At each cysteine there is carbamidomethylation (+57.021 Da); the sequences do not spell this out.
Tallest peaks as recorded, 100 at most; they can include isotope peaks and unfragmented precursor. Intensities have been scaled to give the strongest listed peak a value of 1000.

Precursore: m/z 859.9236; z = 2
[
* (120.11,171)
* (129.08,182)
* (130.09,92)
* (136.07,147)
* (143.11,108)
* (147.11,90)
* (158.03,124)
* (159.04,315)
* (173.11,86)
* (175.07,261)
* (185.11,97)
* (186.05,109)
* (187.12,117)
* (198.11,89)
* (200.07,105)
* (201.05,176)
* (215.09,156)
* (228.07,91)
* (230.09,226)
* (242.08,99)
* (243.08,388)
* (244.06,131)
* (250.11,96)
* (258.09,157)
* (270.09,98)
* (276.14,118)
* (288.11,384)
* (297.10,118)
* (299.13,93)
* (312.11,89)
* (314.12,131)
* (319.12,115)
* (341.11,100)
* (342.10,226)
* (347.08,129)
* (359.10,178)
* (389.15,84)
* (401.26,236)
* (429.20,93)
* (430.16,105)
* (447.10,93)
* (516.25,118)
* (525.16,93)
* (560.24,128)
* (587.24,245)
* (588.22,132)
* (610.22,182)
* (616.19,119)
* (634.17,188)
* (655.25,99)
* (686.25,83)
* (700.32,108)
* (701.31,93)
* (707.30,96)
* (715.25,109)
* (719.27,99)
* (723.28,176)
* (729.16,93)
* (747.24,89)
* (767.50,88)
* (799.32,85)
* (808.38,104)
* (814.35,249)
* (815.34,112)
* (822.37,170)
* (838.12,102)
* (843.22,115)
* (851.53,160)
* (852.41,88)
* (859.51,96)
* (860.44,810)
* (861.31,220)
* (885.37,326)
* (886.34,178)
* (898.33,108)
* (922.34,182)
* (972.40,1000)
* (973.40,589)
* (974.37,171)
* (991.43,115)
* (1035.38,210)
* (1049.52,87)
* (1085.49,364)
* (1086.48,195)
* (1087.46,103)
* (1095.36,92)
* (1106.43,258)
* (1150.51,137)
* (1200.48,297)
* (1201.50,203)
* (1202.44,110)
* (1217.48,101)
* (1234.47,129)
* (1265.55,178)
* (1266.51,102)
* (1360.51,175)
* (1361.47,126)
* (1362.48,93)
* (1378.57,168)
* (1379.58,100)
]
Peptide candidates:
#1 TGEACDISANIADIIR (99%)
PTMs: only the fixed ones
Monoisotopic mass: 1717.8305 Da
Backbone bonds with an ion: 12 of 15
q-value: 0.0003
Species: Exaiptasia diaphana
Precursor neutral mass: 1717.833 Da
Order not fixed by the main ion series: T1-G2, E3-A4
Fragment matches: y1 at 175.07 | y3 at 401.26 | y4 at 516.25 | y5 at 587.24 | y6 at 700.32 | y7 at 814.35 | y8 at 885.37 | y9 at 972.40 | y10 at 1085.49 | y11 at 1200.48 | y12 at 1360.51 | b2 at 159.04 | b4 at 359.10 | b6 at 634.17 | b7 at 747.24 | y1-NH3 at 158.03 | b4-H2O at 341.11 | b6-H2O at 616.19 | b7-H2O at 729.16 | a7 at 719.27 | b3-H2O or y2-H2O at 270.09 | y2 or b3 at 288.11 | y7 isotope at 815.34 | y8 isotope at 886.34 | y9 isotope at 973.40 | y10 isotope at 1086.48 | y11 isotope at 1201.50 | y12 isotope at 1361.47

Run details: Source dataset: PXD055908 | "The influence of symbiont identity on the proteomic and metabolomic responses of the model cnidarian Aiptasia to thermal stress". Source species: Exaiptasia diaphana. Host fraction separated from symbionts by centrifugation, freeze-dried; proteins from metabolite-extraction pellet by filter-aided prep (SDC, reduction, alkylation, trypsin), C18 desalting; nanoLC C18 gradient, Orbitrap Fusion Lumos DDA top-20 HCD, ion-trap MS2. The digest was prepared with trypsin. Note that the data were acquired on Orbitrap Fusion Lumos with HCD fragmentation. Fragments were measured at unit resolution, so match them within 0.5 m/z.